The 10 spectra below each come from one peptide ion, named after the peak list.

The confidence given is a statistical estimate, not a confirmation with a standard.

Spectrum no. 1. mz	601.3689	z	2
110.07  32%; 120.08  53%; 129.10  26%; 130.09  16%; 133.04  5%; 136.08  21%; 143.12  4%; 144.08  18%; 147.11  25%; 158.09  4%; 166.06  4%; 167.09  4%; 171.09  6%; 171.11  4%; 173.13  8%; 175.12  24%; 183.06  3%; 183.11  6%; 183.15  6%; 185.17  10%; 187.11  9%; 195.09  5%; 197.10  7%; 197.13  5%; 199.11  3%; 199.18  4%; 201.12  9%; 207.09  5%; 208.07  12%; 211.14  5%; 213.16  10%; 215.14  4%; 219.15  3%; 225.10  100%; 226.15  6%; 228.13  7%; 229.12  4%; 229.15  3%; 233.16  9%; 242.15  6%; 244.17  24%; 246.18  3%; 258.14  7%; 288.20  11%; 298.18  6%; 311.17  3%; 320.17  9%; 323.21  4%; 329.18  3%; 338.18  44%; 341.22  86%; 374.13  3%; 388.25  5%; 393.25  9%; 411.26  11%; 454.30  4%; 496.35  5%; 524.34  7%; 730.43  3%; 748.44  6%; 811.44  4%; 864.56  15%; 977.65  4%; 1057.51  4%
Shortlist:
- SHLPLSLLPPK - very strong
Identified fragments:
110.07  32% <imm(H)>; 120.08  53% <?>; 129.10  26% <y1-H2O>; 130.09  16% <y1-NH3>; 133.04  5% <?>; 136.08  21% <?>; 143.12  4% <?>; 144.08  18% <?>; 147.11  25% <y1>; 158.09  4% <?>; 166.06  4% <?>; 167.09  4% <?>; 171.09  6% <?>; 171.11  4% <?>; 173.13  8% <int LS-CO>; 175.12  24% <?>; 183.06  3% <?>; 183.11  6% <int LS-H2O>; 183.15  6% <int LP-CO>; 185.17  10% <?>; 187.11  9% <?>; 195.09  5% <?>; 197.10  7% <a2>; 197.13  5% <?>; 199.11  3% <?>; 199.18  4% <?>; 201.12  9% <int LS>; 207.09  5% <b2-H2O>; 208.07  12% <?>; 211.14  5% <int LP>; 213.16  10% <?>; 215.14  4% <?>; 219.15  3% <?>; 225.10  100% <b2>; 226.15  6% <y2-H2O>; 228.13  7% <?>; 229.12  4% <?>; 229.15  3% <?>; 233.16  9% <?>; 242.15  6% <?>; 244.17  24% <y2>; 246.18  3% <?>; 258.14  7% <?>; 288.20  11% <?>; 298.18  6% <int PLS>; 311.17  3% <?>; 320.17  9% <b3-H2O>; 323.21  4% <y3-H2O>; 329.18  3% <?>; 338.18  44% <b3>; 341.22  86% <y3>; 374.13  3% <?>; 388.25  5% <?>; 393.25  9% <?>; 411.26  11% <int LPLS>; 454.30  4% <y4>; 496.35  5% <?>; 524.34  7% <int PLSLL>; 730.43  3% <b7-H2O>; 748.44  6% <b7>; 811.44  4% <?>; 864.56  15% <y8>; 977.65  4% <y9>; 1057.51  4% <?>

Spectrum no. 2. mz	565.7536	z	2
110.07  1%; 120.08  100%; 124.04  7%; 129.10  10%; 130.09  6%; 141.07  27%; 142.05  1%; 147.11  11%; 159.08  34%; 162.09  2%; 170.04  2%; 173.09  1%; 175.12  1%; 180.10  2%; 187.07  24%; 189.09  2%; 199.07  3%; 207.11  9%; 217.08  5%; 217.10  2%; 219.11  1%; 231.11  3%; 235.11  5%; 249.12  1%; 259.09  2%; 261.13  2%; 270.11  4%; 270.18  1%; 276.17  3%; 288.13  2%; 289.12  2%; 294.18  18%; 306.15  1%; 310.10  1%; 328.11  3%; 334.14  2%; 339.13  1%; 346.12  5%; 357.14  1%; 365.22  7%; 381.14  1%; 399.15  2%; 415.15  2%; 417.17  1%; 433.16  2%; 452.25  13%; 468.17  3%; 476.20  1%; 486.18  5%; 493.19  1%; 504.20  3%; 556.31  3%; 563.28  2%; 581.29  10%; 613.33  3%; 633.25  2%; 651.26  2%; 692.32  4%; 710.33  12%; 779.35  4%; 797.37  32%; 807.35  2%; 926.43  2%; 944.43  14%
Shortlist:
- GEFSEESAFK - very strong
Identified fragments:
110.07  1% <?>; 120.08  100% <imm(F)>; 124.04  7% <?>; 129.10  10% <y1-H2O>; 130.09  6% <y1-NH3>; 141.07  27% <?>; 142.05  1% <?>; 147.11  11% <y1>; 159.08  34% <a2>; 162.09  2% <?>; 170.04  2% <?>; 173.09  1% <?>; 175.12  1% <?>; 180.10  2% <?>; 187.07  24% <b2>; 189.09  2% <int SE-CO>; 199.07  3% <int SE-H2O>; 207.11  9% <int FS-CO>; 217.08  5% <int SE>; 217.10  2% <int FS-H2O>; 219.11  1% <int AF>; 231.11  3% <?>; 235.11  5% <int FS>; 249.12  1% <?>; 259.09  2% <?>; 261.13  2% <?>; 270.11  4% <?>; 270.18  1% <?>; 276.17  3% <y2-H2O>; 288.13  2% <?>; 289.12  2% <?>; 294.18  18% <y2>; 306.15  1% <a3>; 310.10  1% <?>; 328.11  3% <int SEE-H2O>; 334.14  2% <b3>; 339.13  1% <?>; 346.12  5% <int SEE>; 357.14  1% <?>; 365.22  7% <y3>; 381.14  1% <?>; 399.15  2% <?>; 415.15  2% <?>; 417.17  1% <?>; 433.16  2% <int SEES>; 452.25  13% <y4>; 468.17  3% <?>; 476.20  1% <?>; 486.18  5% <?>; 493.19  1% <int EFSE>; 504.20  3% <?>; 556.31  3% <?>; 563.28  2% <y5-H2O>; 581.29  10% <y5>; 613.33  3% <?>; 633.25  2% <?>; 651.26  2% <?>; 692.32  4% <y6-H2O>; 710.33  12% <y6>; 779.35  4% <y7-H2O>; 797.37  32% <y7>; 807.35  2% <?>; 926.43  2% <y8-H2O>; 944.43  14% <y8>

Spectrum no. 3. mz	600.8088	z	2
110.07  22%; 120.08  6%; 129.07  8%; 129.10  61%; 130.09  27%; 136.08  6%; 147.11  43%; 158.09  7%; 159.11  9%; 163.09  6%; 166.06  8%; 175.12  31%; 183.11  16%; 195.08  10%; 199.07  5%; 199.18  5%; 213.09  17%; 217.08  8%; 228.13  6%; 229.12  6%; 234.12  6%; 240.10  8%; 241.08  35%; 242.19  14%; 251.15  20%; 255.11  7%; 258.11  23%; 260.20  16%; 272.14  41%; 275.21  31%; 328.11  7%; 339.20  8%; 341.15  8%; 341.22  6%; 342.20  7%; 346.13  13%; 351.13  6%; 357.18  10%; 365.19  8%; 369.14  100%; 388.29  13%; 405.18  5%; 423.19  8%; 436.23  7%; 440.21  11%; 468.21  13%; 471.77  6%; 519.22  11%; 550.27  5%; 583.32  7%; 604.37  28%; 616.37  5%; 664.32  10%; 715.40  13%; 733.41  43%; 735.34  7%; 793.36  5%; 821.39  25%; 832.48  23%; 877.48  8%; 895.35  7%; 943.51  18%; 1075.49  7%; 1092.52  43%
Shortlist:
- (-17.03)-QEQVESEIKK - very strong
Identified fragments:
110.07  22% <?>; 120.08  6% <?>; 129.07  8% <?>; 129.10  61% <y1-H2O>; 130.09  27% <y1-NH3>; 136.08  6% <?>; 147.11  43% <y1>; 158.09  7% <?>; 159.11  9% <?>; 163.09  6% <?>; 166.06  8% <?>; 175.12  31% <?>; 183.11  16% <?>; 195.08  10% <?>; 199.07  5% <int ES-H2O>; 199.18  5% <?>; 213.09  17% <a2>; 217.08  8% <int ES>; 228.13  6% <int QV>; 229.12  6% <int VE>; 234.12  6% <?>; 240.10  8% <int EQ-H2O>; 241.08  35% <b2>; 242.19  14% <int IK>; 251.15  20% <?>; 255.11  7% <?>; 258.11  23% <int EQ>; 260.20  16% <?>; 272.14  41% <?>; 275.21  31% <y2>; 328.11  7% <int ESE-H2O>; 339.20  8% <?>; 341.15  8% <a3>; 341.22  6% <?>; 342.20  7% <?>; 346.13  13% <int ESE>; 351.13  6% <b3-H2O>; 357.18  10% <int EQV>; 365.19  8% <?>; 369.14  100% <b3>; 388.29  13% <y3>; 405.18  5% <?>; 423.19  8% <?>; 436.23  7% <?>; 440.21  11% <a4>; 468.21  13% <b4>; 471.77  6% <y8-H2O^2>; 519.22  11% <?>; 550.27  5% <?>; 583.32  7% <?>; 604.37  28% <y5>; 616.37  5% <?>; 664.32  10% <?>; 715.40  13% <y6-H2O>; 733.41  43% <y6>; 735.34  7% <?>; 793.36  5% <?>; 821.39  25% <?>; 832.48  23% <y7>; 877.48  8% <?>; 895.35  7% <?>; 943.51  18% <y8-NH3>; 1075.49  7% <?>; 1092.52  43% <?>

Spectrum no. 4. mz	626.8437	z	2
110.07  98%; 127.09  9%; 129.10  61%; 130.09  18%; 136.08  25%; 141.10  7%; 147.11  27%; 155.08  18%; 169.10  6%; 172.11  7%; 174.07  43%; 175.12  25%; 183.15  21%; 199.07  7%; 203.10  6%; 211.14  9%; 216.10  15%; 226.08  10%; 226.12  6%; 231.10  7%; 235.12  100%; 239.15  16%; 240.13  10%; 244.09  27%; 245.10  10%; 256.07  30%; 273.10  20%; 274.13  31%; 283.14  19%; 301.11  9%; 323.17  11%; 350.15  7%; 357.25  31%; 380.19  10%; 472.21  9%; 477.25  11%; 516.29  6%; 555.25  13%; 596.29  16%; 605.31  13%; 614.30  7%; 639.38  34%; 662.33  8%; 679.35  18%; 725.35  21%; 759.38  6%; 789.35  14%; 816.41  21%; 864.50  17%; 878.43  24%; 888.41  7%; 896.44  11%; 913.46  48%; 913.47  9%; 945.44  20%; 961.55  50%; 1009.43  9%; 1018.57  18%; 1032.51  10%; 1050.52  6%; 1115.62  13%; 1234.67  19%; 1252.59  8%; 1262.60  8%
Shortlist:
- HPGPPQPGQPIK - very strong
Identified fragments:
110.07  98% <imm(H)>; 127.09  9% <int PG-CO>; 129.10  61% <y1-H2O>; 130.09  18% <y1-NH3>; 136.08  25% <?>; 141.10  7% <?>; 147.11  27% <y1>; 155.08  18% <int PG>; 169.10  6% <?>; 172.11  7% <?>; 174.07  43% <?>; 175.12  25% <?>; 183.15  21% <int PI-CO>; 199.07  7% <?>; 203.10  6% <?>; 211.14  9% <int PI>; 216.10  15% <?>; 226.08  10% <?>; 226.12  6% <int PQ>; 231.10  7% <?>; 235.12  100% <b2>; 239.15  16% <?>; 240.13  10% <?>; 244.09  27% <?>; 245.10  10% <?>; 256.07  30% <?>; 273.10  20% <?>; 274.13  31% <b3-H2O>; 283.14  19% <int QPG>; 301.11  9% <?>; 323.17  11% <int PPQ>; 350.15  7% <?>; 357.25  31% <y3>; 380.19  10% <int GPPQ>; 472.21  9% <?>; 477.25  11% <int PGPPQ>; 516.29  6% <?>; 555.25  13% <?>; 596.29  16% <b6-H2O>; 605.31  13% <int PPQPGQ>; 614.30  7% <b6>; 639.38  34% <y6>; 662.33  8% <?>; 679.35  18% <?>; 725.35  21% <?>; 759.38  6% <?>; 789.35  14% <?>; 816.41  21% <?>; 864.50  17% <y8>; 878.43  24% <b9-H2O>; 888.41  7% <?>; 896.44  11% <b9>; 913.46  48% <?>; 913.47  9% <?>; 945.44  20% <?>; 961.55  50% <y9>; 1009.43  9% <?>; 1018.57  18% <y10>; 1032.51  10% <?>; 1050.52  6% <?>; 1115.62  13% <y11>; 1234.67  19% <?>; 1252.59  8% <?>; 1262.60  8% <?>

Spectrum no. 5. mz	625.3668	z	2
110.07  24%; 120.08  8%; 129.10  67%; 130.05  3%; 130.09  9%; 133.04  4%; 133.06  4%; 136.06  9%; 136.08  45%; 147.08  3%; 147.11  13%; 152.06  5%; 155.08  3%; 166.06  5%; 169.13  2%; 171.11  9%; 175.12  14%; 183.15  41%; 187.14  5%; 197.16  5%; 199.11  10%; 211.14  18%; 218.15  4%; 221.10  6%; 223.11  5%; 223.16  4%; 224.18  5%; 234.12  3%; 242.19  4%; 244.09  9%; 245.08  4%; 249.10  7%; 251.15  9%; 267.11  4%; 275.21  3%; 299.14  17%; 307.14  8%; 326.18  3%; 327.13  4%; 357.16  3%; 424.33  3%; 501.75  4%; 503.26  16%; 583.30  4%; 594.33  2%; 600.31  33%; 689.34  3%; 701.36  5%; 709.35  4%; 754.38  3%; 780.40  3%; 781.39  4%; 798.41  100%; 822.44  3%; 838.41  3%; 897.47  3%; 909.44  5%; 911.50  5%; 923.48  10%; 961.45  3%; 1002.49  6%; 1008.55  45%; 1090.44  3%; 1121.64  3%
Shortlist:
- KLPIPTPAQER - very strong
Identified fragments:
110.07  24% <?>; 120.08  8% <?>; 129.10  67% <?>; 130.05  3% <?>; 130.09  9% <?>; 133.04  4% <?>; 133.06  4% <?>; 136.06  9% <?>; 136.08  45% <?>; 147.08  3% <?>; 147.11  13% <?>; 152.06  5% <?>; 155.08  3% <?>; 166.06  5% <?>; 169.13  2% <?>; 171.11  9% <?>; 175.12  14% <y1>; 183.15  41% <?>; 187.14  5% <?>; 197.16  5% <?>; 199.11  10% <?>; 211.14  18% <?>; 218.15  4% <?>; 221.10  6% <?>; 223.11  5% <?>; 223.16  4% <?>; 224.18  5% <b2-H2O>; 234.12  3% <?>; 242.19  4% <b2>; 244.09  9% <?>; 245.08  4% <?>; 249.10  7% <?>; 251.15  9% <?>; 267.11  4% <?>; 275.21  3% <?>; 299.14  17% <?>; 307.14  8% <?>; 326.18  3% <?>; 327.13  4% <?>; 357.16  3% <?>; 424.33  3% <?>; 501.75  4% <?>; 503.26  16% <?>; 583.30  4% <?>; 594.33  2% <?>; 600.31  33% <y5>; 689.34  3% <?>; 701.36  5% <y6>; 709.35  4% <?>; 754.38  3% <?>; 780.40  3% <y7-H2O>; 781.39  4% <y7-NH3>; 798.41  100% <y7>; 822.44  3% <?>; 838.41  3% <?>; 897.47  3% <?>; 909.44  5% <?>; 911.50  5% <y8>; 923.48  10% <?>; 961.45  3% <?>; 1002.49  6% <?>; 1008.55  45% <y9>; 1090.44  3% <?>; 1121.64  3% <y10>

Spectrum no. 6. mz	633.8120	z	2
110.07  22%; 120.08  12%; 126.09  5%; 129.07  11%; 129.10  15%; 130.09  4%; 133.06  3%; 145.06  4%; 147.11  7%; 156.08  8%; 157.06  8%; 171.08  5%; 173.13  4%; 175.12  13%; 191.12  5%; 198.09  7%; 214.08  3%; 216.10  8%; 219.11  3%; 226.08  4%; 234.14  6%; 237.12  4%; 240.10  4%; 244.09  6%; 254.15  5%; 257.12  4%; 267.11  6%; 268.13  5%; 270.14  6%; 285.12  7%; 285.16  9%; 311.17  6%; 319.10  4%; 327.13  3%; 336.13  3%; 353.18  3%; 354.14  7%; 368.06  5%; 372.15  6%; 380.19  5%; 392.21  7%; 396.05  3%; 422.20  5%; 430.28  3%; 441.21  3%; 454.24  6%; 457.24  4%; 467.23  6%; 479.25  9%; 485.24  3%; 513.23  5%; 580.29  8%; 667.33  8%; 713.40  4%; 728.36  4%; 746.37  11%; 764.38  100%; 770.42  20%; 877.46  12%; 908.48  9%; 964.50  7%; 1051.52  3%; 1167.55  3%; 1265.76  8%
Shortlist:
- AGSSSLPSTSGTSK - very strong
Identified fragments:
110.07  22% <?>; 120.08  12% <?>; 126.09  5% <?>; 129.07  11% <b2>; 129.10  15% <y1-H2O>; 130.09  4% <y1-NH3>; 133.06  3% <?>; 145.06  4% <int GS>; 147.11  7% <y1>; 156.08  8% <?>; 157.06  8% <?>; 171.08  5% <?>; 173.13  4% <?>; 175.12  13% <?>; 191.12  5% <?>; 198.09  7% <b3-H2O>; 214.08  3% <?>; 216.10  8% <b3>; 219.11  3% <?>; 226.08  4% <?>; 234.14  6% <y2>; 237.12  4% <?>; 240.10  4% <?>; 244.09  6% <?>; 254.15  5% <?>; 257.12  4% <?>; 267.11  6% <?>; 268.13  5% <?>; 270.14  6% <?>; 285.12  7% <b4-H2O>; 285.16  9% <?>; 311.17  6% <?>; 319.10  4% <?>; 327.13  3% <?>; 336.13  3% <?>; 353.18  3% <?>; 354.14  7% <?>; 368.06  5% <?>; 372.15  6% <b5-H2O>; 380.19  5% <?>; 392.21  7% <y4>; 396.05  3% <?>; 422.20  5% <?>; 430.28  3% <?>; 441.21  3% <?>; 454.24  6% <?>; 457.24  4% <?>; 467.23  6% <?>; 479.25  9% <y5>; 485.24  3% <b6-H2O>; 513.23  5% <?>; 580.29  8% <y6>; 667.33  8% <y7>; 713.40  4% <?>; 728.36  4% <?>; 746.37  11% <y8-H2O>; 764.38  100% <y8>; 770.42  20% <?>; 877.46  12% <y9>; 908.48  9% <?>; 964.50  7% <y10>; 1051.52  3% <y11>; 1167.55  3% <?>; 1265.76  8% <?>

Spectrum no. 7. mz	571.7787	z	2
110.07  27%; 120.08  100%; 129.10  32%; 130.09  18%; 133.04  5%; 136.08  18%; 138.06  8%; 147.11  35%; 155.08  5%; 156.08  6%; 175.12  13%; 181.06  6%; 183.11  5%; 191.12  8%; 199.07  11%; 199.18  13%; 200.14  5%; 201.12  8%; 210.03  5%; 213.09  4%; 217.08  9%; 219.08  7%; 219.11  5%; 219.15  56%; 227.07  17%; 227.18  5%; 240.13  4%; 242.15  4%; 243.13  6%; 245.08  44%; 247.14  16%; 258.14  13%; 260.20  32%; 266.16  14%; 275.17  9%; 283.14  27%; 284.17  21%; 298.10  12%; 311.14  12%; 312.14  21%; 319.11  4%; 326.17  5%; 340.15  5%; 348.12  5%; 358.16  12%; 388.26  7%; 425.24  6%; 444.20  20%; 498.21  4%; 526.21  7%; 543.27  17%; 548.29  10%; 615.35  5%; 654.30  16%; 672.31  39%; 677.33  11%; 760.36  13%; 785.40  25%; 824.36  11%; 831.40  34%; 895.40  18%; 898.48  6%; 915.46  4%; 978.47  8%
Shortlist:
- EDLIEVC(+57.02)HK - very strong
Identified fragments:
110.07  27% <imm(H)>; 120.08  100% <?>; 129.10  32% <y1-H2O>; 130.09  18% <y1-NH3>; 133.04  5% <imm(C(cam))>; 136.08  18% <?>; 138.06  8% <?>; 147.11  35% <y1>; 155.08  5% <?>; 156.08  6% <?>; 175.12  13% <?>; 181.06  6% <?>; 183.11  5% <?>; 191.12  8% <?>; 199.07  11% <?>; 199.18  13% <?>; 200.14  5% <?>; 201.12  8% <?>; 210.03  5% <?>; 213.09  4% <?>; 217.08  9% <a2>; 219.08  7% <?>; 219.11  5% <?>; 219.15  56% <?>; 227.07  17% <b2-H2O>; 227.18  5% <?>; 240.13  4% <?>; 242.15  4% <?>; 243.13  6% <?>; 245.08  44% <b2>; 247.14  16% <?>; 258.14  13% <?>; 260.20  32% <?>; 266.16  14% <y2-H2O>; 275.17  9% <?>; 283.14  27% <?>; 284.17  21% <y2>; 298.10  12% <?>; 311.14  12% <?>; 312.14  21% <?>; 319.11  4% <?>; 326.17  5% <?>; 340.15  5% <b3-H2O>; 348.12  5% <?>; 358.16  12% <b3>; 388.26  7% <?>; 425.24  6% <?>; 444.20  20% <y3>; 498.21  4% <?>; 526.21  7% <int EVC(+57.02)H>; 543.27  17% <y4>; 548.29  10% <?>; 615.35  5% <?>; 654.30  16% <y5-H2O>; 672.31  39% <y5>; 677.33  11% <?>; 760.36  13% <?>; 785.40  25% <y6>; 824.36  11% <?>; 831.40  34% <?>; 895.40  18% <?>; 898.48  6% <y7>; 915.46  4% <?>; 978.47  8% <?>

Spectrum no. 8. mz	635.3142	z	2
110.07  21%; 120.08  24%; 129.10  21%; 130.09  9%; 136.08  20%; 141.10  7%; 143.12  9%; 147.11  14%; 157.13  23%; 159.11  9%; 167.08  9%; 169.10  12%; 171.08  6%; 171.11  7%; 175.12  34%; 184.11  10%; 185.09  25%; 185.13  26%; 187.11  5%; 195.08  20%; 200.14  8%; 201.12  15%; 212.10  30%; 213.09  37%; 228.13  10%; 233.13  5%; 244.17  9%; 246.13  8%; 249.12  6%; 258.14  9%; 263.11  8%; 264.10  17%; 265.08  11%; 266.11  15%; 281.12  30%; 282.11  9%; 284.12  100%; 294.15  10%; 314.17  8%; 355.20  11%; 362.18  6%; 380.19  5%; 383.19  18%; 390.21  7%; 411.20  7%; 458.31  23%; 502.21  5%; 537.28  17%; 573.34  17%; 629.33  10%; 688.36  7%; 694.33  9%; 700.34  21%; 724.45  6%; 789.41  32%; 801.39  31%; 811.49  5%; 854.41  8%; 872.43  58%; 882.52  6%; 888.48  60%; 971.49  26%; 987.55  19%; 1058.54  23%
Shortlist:
- NPSVATYFTNR - very strong
Identified fragments:
110.07  21% <?>; 120.08  24% <imm(F)>; 129.10  21% <?>; 130.09  9% <?>; 136.08  20% <imm(Y)>; 141.10  7% <?>; 143.12  9% <?>; 147.11  14% <?>; 157.13  23% <?>; 159.11  9% <?>; 167.08  9% <?>; 169.10  12% <?>; 171.08  6% <?>; 171.11  7% <?>; 175.12  34% <y1>; 184.11  10% <a2>; 185.09  25% <?>; 185.13  26% <?>; 187.11  5% <?>; 195.08  20% <b2-NH3>; 200.14  8% <?>; 201.12  15% <?>; 212.10  30% <b2>; 213.09  37% <?>; 228.13  10% <?>; 233.13  5% <?>; 244.17  9% <?>; 246.13  8% <?>; 249.12  6% <?>; 258.14  9% <int SVA>; 263.11  8% <?>; 264.10  17% <?>; 265.08  11% <?>; 266.11  15% <?>; 281.12  30% <b3-H2O>; 282.11  9% <b3-NH3>; 284.12  100% <?>; 294.15  10% <?>; 314.17  8% <?>; 355.20  11% <int PSVA>; 362.18  6% <?>; 380.19  5% <b4-H2O>; 383.19  18% <?>; 390.21  7% <y3>; 411.20  7% <?>; 458.31  23% <?>; 502.21  5% <?>; 537.28  17% <y4>; 573.34  17% <?>; 629.33  10% <?>; 688.36  7% <?>; 694.33  9% <?>; 700.34  21% <y5>; 724.45  6% <?>; 789.41  32% <?>; 801.39  31% <y6>; 811.49  5% <?>; 854.41  8% <y7-H2O>; 872.43  58% <y7>; 882.52  6% <?>; 888.48  60% <?>; 971.49  26% <y8>; 987.55  19% <?>; 1058.54  23% <?>

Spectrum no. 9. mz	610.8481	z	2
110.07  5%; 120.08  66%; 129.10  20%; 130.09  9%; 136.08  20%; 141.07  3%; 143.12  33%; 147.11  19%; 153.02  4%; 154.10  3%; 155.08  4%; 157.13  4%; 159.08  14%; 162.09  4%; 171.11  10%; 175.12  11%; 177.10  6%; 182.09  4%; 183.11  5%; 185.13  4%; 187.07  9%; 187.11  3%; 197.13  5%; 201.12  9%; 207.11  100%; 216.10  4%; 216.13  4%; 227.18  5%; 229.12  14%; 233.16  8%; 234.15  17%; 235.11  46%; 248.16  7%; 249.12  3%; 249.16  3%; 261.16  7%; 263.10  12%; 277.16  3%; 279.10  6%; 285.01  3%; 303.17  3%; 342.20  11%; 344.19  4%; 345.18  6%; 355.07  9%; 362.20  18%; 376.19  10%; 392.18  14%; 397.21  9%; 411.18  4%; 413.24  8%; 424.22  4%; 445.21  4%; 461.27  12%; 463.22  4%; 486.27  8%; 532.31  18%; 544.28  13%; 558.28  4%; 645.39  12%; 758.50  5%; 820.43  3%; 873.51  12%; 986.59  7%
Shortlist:
- SFLDLLAVNTK - very strong
Identified fragments:
110.07  5% <?>; 120.08  66% <imm(F)>; 129.10  20% <y1-H2O>; 130.09  9% <y1-NH3>; 136.08  20% <?>; 141.07  3% <?>; 143.12  33% <int AV-CO>; 147.11  19% <y1>; 153.02  4% <?>; 154.10  3% <?>; 155.08  4% <?>; 157.13  4% <int LA-CO>; 159.08  14% <?>; 162.09  4% <?>; 171.11  10% <int AV>; 175.12  11% <?>; 177.10  6% <?>; 182.09  4% <?>; 183.11  5% <?>; 185.13  4% <int LA>; 187.07  9% <?>; 187.11  3% <?>; 197.13  5% <?>; 201.12  9% <int LD-CO>; 207.11  100% <a2>; 216.10  4% <int NT>; 216.13  4% <?>; 227.18  5% <int LL>; 229.12  14% <int LD>; 233.16  8% <int FL-CO>; 234.15  17% <?>; 235.11  46% <b2>; 248.16  7% <y2>; 249.12  3% <?>; 249.16  3% <?>; 261.16  7% <int FL>; 263.10  12% <?>; 277.16  3% <?>; 279.10  6% <?>; 285.01  3% <?>; 303.17  3% <?>; 342.20  11% <int LDL>; 344.19  4% <y3-H2O>; 345.18  6% <y3-NH3>; 355.07  9% <?>; 362.20  18% <y3>; 376.19  10% <int FLD>; 392.18  14% <?>; 397.21  9% <?>; 411.18  4% <?>; 413.24  8% <int DLLA>; 424.22  4% <?>; 445.21  4% <b4-H2O>; 461.27  12% <y4>; 463.22  4% <b4>; 486.27  8% <?>; 532.31  18% <y5>; 544.28  13% <?>; 558.28  4% <?>; 645.39  12% <y6>; 758.50  5% <?>; 820.43  3% <?>; 873.51  12% <y8>; 986.59  7% <y9>

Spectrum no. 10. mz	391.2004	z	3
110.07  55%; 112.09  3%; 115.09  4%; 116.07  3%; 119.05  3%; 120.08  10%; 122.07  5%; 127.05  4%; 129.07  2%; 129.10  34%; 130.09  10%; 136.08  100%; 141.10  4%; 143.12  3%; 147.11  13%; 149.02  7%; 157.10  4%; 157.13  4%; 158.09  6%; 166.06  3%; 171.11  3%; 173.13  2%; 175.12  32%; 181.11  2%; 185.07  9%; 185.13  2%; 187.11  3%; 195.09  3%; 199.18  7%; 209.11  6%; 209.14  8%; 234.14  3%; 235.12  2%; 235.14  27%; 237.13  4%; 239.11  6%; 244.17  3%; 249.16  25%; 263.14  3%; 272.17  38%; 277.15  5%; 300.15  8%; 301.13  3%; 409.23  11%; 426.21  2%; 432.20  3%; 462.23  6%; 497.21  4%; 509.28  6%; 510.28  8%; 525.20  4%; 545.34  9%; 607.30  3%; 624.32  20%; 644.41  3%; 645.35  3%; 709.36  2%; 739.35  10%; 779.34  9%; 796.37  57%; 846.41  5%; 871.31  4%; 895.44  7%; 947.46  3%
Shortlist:
- IYVGDNTHPR - very strong
Identified fragments:
110.07  55% <imm(H)>; 112.09  3% <imm(R-NH3)>; 115.09  4% <?>; 116.07  3% <?>; 119.05  3% <?>; 120.08  10% <?>; 122.07  5% <?>; 127.05  4% <?>; 129.07  2% <?>; 129.10  34% <int VG-CO>; 130.09  10% <?>; 136.08  100% <imm(Y)>; 141.10  4% <?>; 143.12  3% <?>; 147.11  13% <?>; 149.02  7% <?>; 157.10  4% <int VG>; 157.13  4% <?>; 158.09  6% <y1-NH3>; 166.06  3% <?>; 171.11  3% <?>; 173.13  2% <?>; 175.12  32% <y1>; 181.11  2% <?>; 185.07  9% <?>; 185.13  2% <?>; 187.11  3% <?>; 195.09  3% <?>; 199.18  7% <?>; 209.11  6% <?>; 209.14  8% <?>; 234.14  3% <?>; 235.12  2% <int HP>; 235.14  27% <int YV-CO>; 237.13  4% <?>; 239.11  6% <int TH>; 244.17  3% <?>; 249.16  25% <a2>; 263.14  3% <int YV>; 272.17  38% <y2>; 277.15  5% <b2>; 300.15  8% <?>; 301.13  3% <?>; 409.23  11% <y3>; 426.21  2% <?>; 432.20  3% <?>; 462.23  6% <?>; 497.21  4% <?>; 509.28  6% <?>; 510.28  8% <y4>; 525.20  4% <?>; 545.34  9% <?>; 607.30  3% <y5-NH3>; 624.32  20% <y5>; 644.41  3% <?>; 645.35  3% <?>; 709.36  2% <?>; 739.35  10% <y6>; 779.34  9% <y7-NH3>; 796.37  57% <y7>; 846.41  5% <?>; 871.31  4% <?>; 895.44  7% <y8>; 947.46  3% <?>

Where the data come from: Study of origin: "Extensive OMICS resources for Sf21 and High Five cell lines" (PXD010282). Organisms in this study: Spodoptera frugiperda and Trichoplusia ni. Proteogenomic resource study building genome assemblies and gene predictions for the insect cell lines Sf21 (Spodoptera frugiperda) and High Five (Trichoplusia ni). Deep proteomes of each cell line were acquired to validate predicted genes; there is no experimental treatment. Protease: trypsin. Multiply charged fragments may be listed at their singly charged m/z, since the data were charge-deconvoluted.